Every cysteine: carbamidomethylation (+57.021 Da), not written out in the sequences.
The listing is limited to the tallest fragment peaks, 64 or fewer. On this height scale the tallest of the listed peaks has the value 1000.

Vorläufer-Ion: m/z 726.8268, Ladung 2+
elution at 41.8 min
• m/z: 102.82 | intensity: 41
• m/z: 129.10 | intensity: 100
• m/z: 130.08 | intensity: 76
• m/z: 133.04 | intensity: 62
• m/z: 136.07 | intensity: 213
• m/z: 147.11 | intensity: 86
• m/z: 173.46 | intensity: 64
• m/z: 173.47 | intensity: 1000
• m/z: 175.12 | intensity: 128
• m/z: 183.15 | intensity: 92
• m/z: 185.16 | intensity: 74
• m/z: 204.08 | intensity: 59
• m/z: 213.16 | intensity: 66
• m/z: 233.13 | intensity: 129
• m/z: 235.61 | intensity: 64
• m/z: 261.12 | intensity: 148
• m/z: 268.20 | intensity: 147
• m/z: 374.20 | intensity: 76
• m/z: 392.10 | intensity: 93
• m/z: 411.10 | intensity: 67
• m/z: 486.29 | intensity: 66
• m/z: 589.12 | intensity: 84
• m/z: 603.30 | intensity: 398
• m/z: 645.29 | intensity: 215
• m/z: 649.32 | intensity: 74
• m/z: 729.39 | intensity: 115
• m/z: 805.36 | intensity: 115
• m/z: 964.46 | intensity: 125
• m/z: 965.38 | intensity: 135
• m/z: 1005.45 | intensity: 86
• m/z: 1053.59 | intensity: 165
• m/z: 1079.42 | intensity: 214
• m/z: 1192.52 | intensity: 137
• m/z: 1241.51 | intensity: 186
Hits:
  YPLNCSDPTTER, 0.99
Modified residues: only the fixed ones
Molecular formula: C60H93N17O23S
Theoretical neutral mass: 1451.6351 Da
Precursor error: +2.7 ppm
Cleavages seen: 7 of 11
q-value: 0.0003
Peaks accounted for: y(1) at 175.12; y(5) at 603.30; y(7) at 805.36; y(8) at 965.38; y(9) at 1079.42; y(10) at 1192.52; y(11)++ at 645.29; b(2) at 261.12; b(3) at 374.20; a(2) at 233.13; imm C(cam) at 133.04; imm Y at 136.07

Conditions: The specimen is from Labeo rohita. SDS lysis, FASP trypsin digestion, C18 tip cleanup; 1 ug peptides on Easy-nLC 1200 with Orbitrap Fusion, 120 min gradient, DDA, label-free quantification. Sample details: material: intestine tissue; treatment: vehicle (PBS injection); time: 48 hours post infection. Proteins were cut into peptides with trypsin. Recorded with HCD fragmentation (instrument: Orbitrap Fusion).